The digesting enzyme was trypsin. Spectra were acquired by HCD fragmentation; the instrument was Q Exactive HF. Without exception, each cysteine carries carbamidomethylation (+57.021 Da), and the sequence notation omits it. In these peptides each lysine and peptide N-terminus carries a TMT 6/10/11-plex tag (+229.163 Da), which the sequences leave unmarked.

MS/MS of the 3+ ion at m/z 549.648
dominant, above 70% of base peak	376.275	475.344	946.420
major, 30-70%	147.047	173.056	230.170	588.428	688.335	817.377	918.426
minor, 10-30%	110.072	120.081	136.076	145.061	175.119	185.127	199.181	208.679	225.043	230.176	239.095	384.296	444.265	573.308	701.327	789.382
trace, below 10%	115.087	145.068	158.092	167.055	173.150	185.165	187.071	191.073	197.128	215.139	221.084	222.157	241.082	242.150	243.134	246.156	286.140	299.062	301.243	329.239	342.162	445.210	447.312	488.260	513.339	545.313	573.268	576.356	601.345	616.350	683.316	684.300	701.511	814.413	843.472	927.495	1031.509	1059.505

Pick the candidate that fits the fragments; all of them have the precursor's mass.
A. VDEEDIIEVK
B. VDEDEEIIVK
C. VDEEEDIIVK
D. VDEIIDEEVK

Selected: B, VDEDEEIIVK.

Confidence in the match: 99%
Peak assignments:
376.275 → y1
475.344 → y2
588.428 → y3
701.511 → y4
329.239 → b1
444.265 → b2
573.308 → b3
688.335 → b4
817.377 → b5
946.420 → b6
1059.505 → b7
301.243 → a1
545.313 → a3
789.382 → a5
918.426 → a6
1031.509 → a7
215.139 → EI-28 internal
243.134 → EI internal
230.170 → intact tag